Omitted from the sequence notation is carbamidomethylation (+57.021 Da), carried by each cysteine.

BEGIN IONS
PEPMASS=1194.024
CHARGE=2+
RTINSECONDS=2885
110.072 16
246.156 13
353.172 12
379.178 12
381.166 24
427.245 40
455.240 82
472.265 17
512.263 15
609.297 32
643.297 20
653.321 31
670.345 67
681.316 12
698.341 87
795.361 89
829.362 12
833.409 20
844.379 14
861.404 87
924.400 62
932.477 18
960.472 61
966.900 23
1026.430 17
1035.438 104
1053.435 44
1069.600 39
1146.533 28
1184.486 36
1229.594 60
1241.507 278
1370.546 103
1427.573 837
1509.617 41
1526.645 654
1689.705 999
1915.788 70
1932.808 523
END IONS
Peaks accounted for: none made
Top candidate: not identified
Observed mass: 2386.033 Da

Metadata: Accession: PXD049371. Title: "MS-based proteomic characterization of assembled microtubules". Source organism: Bos taurus. Conditions of this sample: material: purified brain tubulin; treatment: none (purified tubulin). The protease used was trypsin. Spectra from Q Exactive HF.